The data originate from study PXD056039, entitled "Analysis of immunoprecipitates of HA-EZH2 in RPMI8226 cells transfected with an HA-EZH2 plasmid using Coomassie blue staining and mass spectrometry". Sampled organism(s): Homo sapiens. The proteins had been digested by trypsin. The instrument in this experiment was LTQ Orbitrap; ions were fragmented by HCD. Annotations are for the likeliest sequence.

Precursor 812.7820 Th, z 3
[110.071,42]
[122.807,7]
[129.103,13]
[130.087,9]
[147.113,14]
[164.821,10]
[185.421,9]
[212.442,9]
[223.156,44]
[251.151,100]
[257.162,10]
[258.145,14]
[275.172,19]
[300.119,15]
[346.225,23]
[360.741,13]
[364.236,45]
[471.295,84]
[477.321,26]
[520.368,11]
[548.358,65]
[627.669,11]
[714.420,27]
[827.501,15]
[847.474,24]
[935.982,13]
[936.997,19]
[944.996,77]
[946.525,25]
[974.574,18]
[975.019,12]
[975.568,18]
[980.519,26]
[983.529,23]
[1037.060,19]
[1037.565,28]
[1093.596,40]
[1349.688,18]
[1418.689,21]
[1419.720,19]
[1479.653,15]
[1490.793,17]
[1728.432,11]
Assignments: immonium H at 110.071; y1-H2O at 129.103; y1-NH3 at 130.087; y1 at 147.113; a2 at 223.156; b2 at 251.151; y2-H2O at 257.162; y2-NH3 at 258.145; y2 at 275.172; int PSD at 300.119; b3-H2O at 346.225; b3 at 364.236; y4 at 471.295; b4 at 477.321; b5 at 548.358; y6 at 714.420; y7 at 827.501; b8 at 847.474; y17 2+ at 944.996; y8 at 974.574; b18-NH3 2+ at 975.019; y18 2+ at 980.519; b18 2+ at 983.529; y19 2+ at 1037.060; y19 2+ isotope at 1037.565; y20 2+ at 1093.596; b13 at 1349.688; y13 at 1490.793
Top candidate: HLLLAPSDVAGW(diox)GIFIKDPVQK, probability 85% or another sequence or form, probability 15%
Modified residues: dioxidation on W12
Precursor error: +1.2 ppm
Intensity explained: 80%
Bond coverage: 13 of 21
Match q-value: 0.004
Protein's organism: Homo sapiens